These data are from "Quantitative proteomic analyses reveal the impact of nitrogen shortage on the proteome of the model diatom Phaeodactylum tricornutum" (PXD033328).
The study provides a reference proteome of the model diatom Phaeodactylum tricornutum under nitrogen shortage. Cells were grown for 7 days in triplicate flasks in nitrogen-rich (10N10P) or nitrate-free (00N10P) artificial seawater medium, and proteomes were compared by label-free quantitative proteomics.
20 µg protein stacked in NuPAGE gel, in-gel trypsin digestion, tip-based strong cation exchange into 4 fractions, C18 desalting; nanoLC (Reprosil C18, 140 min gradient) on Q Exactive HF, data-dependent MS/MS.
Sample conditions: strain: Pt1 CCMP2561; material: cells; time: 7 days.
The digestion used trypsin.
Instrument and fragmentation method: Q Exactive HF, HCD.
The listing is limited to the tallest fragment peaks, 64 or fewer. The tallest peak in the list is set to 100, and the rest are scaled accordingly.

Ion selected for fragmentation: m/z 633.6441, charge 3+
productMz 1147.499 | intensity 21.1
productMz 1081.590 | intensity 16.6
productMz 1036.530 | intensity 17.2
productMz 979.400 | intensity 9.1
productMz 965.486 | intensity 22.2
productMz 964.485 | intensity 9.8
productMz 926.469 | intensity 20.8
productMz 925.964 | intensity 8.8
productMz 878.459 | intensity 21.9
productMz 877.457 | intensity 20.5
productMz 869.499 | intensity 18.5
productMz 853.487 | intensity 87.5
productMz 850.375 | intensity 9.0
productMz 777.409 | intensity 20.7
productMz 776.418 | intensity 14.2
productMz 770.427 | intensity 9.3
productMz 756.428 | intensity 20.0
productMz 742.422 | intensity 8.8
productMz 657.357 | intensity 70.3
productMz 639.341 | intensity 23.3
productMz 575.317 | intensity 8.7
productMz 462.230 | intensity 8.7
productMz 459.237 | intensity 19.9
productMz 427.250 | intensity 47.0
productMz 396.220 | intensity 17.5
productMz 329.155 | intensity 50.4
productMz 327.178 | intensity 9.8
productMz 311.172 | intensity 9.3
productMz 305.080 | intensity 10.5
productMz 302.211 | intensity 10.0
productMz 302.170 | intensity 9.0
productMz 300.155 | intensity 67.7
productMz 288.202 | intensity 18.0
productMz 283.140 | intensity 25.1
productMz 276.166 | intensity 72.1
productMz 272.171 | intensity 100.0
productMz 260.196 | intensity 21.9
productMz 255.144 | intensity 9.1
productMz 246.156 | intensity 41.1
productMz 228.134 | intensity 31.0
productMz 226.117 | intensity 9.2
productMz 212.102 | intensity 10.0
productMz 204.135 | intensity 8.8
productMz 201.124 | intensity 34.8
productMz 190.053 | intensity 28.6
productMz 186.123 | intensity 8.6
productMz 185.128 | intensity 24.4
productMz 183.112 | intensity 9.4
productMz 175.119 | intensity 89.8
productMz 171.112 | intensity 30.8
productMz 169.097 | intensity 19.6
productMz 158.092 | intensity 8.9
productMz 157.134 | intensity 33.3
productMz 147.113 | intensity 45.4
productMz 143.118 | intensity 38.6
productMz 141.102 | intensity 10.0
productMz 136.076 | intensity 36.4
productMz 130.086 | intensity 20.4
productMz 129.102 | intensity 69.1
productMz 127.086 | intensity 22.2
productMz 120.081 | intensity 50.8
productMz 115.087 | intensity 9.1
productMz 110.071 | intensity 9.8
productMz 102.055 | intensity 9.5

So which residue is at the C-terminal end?
Arginine (R)

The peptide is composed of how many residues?
17 residues long.

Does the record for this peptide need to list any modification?
Yes. Modification entry: carbamidomethylation on C11.

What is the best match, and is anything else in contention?
#1 DKPGQLIPAEC(+57.02)DLADTR	strong

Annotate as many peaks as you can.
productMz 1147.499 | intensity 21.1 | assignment y10
productMz 1081.590 | intensity 16.6 | assignment ?
productMz 1036.530 | intensity 17.2 | assignment ?
productMz 979.400 | intensity 9.1 | assignment y8
productMz 965.486 | intensity 22.2 | assignment ?
productMz 964.485 | intensity 9.8 | assignment ?
productMz 926.469 | intensity 20.8 | assignment ?
productMz 925.964 | intensity 8.8 | assignment ?
productMz 878.459 | intensity 21.9 | assignment ?
productMz 877.457 | intensity 20.5 | assignment ?
productMz 869.499 | intensity 18.5 | assignment ?
productMz 853.487 | intensity 87.5 | assignment ?
productMz 850.375 | intensity 9.0 | assignment y7
productMz 777.409 | intensity 20.7 | assignment ?
productMz 776.418 | intensity 14.2 | assignment ?
productMz 770.427 | intensity 9.3 | assignment ?
productMz 756.428 | intensity 20.0 | assignment ?
productMz 742.422 | intensity 8.8 | assignment ?
productMz 657.357 | intensity 70.3 | assignment ?
productMz 639.341 | intensity 23.3 | assignment b6
productMz 575.317 | intensity 8.7 | assignment y5
productMz 462.230 | intensity 8.7 | assignment y4
productMz 459.237 | intensity 19.9 | assignment ?
productMz 427.250 | intensity 47.0 | assignment ?
productMz 396.220 | intensity 17.5 | assignment ?
productMz 329.155 | intensity 50.4 | assignment ?
productMz 327.178 | intensity 9.8 | assignment ?
productMz 311.172 | intensity 9.3 | assignment b6-H2O++
productMz 305.080 | intensity 10.5 | assignment ?
productMz 302.211 | intensity 10.0 | assignment ?
productMz 302.170 | intensity 9.0 | assignment ?
productMz 300.155 | intensity 67.7 | assignment ?
productMz 288.202 | intensity 18.0 | assignment ?
productMz 283.140 | intensity 25.1 | assignment ?
productMz 276.166 | intensity 72.1 | assignment y2
productMz 272.171 | intensity 100.0 | assignment ?
productMz 260.196 | intensity 21.9 | assignment ?
productMz 255.144 | intensity 9.1 | assignment ?
productMz 246.156 | intensity 41.1 | assignment ?
productMz 228.134 | intensity 31.0 | assignment ?
productMz 226.117 | intensity 9.2 | assignment b2-H2O
productMz 212.102 | intensity 10.0 | assignment ?
productMz 204.135 | intensity 8.8 | assignment ?
productMz 201.124 | intensity 34.8 | assignment ?
productMz 190.053 | intensity 28.6 | assignment ?
productMz 186.123 | intensity 8.6 | assignment ?
productMz 185.128 | intensity 24.4 | assignment ?
productMz 183.112 | intensity 9.4 | assignment ?
productMz 175.119 | intensity 89.8 | assignment y1
productMz 171.112 | intensity 30.8 | assignment ?
productMz 169.097 | intensity 19.6 | assignment ?
productMz 158.092 | intensity 8.9 | assignment y1-NH3
productMz 157.134 | intensity 33.3 | assignment ?
productMz 147.113 | intensity 45.4 | assignment ?
productMz 143.118 | intensity 38.6 | assignment ?
productMz 141.102 | intensity 10.0 | assignment ?
productMz 136.076 | intensity 36.4 | assignment ?
productMz 130.086 | intensity 20.4 | assignment ?
productMz 129.102 | intensity 69.1 | assignment ?
productMz 127.086 | intensity 22.2 | assignment ?
productMz 120.081 | intensity 50.8 | assignment ?
productMz 115.087 | intensity 9.1 | assignment ?
productMz 110.071 | intensity 9.8 | assignment ?
productMz 102.055 | intensity 9.5 | assignment E immonium

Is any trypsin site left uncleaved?
No missed cleavages.

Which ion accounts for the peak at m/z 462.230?
m/z 462.230 is assigned as y4, that is, the last 4 residues (ADTR), charge 1+.

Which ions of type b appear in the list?
b6.